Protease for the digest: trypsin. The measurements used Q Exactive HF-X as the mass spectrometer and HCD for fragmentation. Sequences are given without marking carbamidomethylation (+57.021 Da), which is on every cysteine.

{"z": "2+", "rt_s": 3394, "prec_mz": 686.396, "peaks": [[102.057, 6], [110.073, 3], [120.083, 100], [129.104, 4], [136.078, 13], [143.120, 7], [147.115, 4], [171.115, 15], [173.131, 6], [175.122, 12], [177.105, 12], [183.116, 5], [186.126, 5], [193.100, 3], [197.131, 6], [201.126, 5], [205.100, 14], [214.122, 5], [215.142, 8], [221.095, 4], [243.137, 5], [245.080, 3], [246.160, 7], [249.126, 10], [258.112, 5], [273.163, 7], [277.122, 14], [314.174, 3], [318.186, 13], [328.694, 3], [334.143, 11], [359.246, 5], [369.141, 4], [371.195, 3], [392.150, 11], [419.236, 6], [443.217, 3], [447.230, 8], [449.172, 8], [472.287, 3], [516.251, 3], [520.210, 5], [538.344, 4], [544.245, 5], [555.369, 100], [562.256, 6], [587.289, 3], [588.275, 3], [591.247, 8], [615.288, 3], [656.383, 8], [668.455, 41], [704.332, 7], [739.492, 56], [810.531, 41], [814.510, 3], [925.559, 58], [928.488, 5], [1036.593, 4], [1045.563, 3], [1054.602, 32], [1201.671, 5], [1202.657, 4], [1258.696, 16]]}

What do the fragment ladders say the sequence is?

The precursor ion at m/z 686.396 carries charge 2+, so its neutral mass is 1370.777 Da.

From a start of water plus a proton (19.018), the y ions read from the C-terminal end:
y1 175.122: +156.104 = R
y2 246.160: +71.038 = A
y3 359.246: +113.086 = L/I
y5 555.369: +196.123 = a gap that could be P + V
y6 668.455: +113.086 = L/I
y7 739.492: +71.037 = A
y8 810.531: +71.039 = A
y9 925.559: +115.028 = D
y10 1054.602: +129.043 = E
y11 1201.671: +147.069 = F
y12 1258.696: +57.025 = G
Delta mass, final y ion to intact peptide (MH+): 113.09 = L/I

b ions read from the N-terminal end; the starting point is a proton (1.007):
b2 171.115: +170.108 = a gap that could be A + V, or G + L/I
b3 318.186: +147.071 = F
b4 447.230: +129.044 = E
b5 562.256: +115.026 = D
b7 704.332: +142.076 = perhaps A + A

These steps get as far as LGFEDAAL[gap 196.123]LAR, leaving the gaps open. Each L may be isoleucine.

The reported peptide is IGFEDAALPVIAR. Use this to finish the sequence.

- PV: calculated 196.121, observed 196.123
Whole peptide: calculated 1370.756 Da, measured 1370.777.

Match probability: 0.99
Fragment assignments:
- 102.057: immonium E
- 120.083: immonium F
- 143.120: a2
- 171.115: b2
- 175.122: y1
- 177.105: internal GF-28
- 197.131: internal PV
- 205.100: internal GF
- 245.080: internal ED
- 246.160: y2
- 249.126: internal FE-28
- 258.112: internal DAA
- 277.122: internal FE
- 318.186: b3
- 334.143: internal GFE
- 359.246: y3
- 371.195: internal DAAL
- 392.150: internal FED
- 419.236: a4
- 447.230: b4
- 449.172: internal GFED
- 538.344: y5-17
- 544.245: b5-18
- 555.369: y5
- 562.256: b5
- 615.288: b6-18
- 668.455: y6
- 704.332: b7
- 739.492: y7
- 810.531: y8
- 925.559: y9
- 1036.593: y10-18
- 1054.602: y10
- 1201.671: y11
- 1258.696: y12